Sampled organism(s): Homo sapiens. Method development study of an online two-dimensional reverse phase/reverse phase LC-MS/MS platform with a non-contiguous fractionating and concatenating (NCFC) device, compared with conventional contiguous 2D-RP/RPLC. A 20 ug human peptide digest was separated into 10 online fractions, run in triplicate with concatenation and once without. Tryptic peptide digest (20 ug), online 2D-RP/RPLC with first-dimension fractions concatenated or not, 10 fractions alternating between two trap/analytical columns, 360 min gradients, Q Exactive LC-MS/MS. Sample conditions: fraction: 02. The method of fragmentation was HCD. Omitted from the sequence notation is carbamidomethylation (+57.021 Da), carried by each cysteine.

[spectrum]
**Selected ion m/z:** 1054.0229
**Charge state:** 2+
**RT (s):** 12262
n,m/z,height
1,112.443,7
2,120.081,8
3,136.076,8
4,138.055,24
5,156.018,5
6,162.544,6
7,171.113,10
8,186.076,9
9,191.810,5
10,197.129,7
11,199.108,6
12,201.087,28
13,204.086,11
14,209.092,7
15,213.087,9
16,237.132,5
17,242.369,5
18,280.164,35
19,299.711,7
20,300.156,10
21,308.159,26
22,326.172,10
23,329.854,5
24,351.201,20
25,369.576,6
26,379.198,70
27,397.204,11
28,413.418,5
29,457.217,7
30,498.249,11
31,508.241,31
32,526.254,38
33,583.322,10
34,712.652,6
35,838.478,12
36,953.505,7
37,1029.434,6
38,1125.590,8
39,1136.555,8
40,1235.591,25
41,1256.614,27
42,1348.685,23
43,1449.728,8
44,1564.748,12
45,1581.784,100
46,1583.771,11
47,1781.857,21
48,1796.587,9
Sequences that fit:
1) EPVAEPDIMATN(+0.98)GVVHVITN, 90%
Modifications: deamidation on N12
Elemental formula: C91H147N23O32S
Calculated mass: 2106.0303 Da
Precursor mass error: +0.4 ppm
Explained intensity: 62%
Cleavages seen: 8 of 19
Protein match: Transforming growth factor-beta-induced protein ig-h3 (TGFBI, Q15582)
Protein positions: 611-630
Precursor neutral mass: 2106.031 Da
Order not shown by the fragments: E1-V3, P6-I8, A10-T11, G13-V15, H16-N20
Fragment annotation:
1581.78: y15
379.20: b4-18
526.25: b5
508.24: b5-18
201.09: internal-AE
1256.61: y12
308.16: b3-18
1781.86: y17
1564.75: y15-17
838.48: y8
397.20: b4
171.11: internal-VA
326.17: b3
300.16: internal-VAE
583.32: y5
213.09: internal-PD
1125.59: y11
953.51: y9
197.13: internal-PV
209.09: b2-18
199.11: a2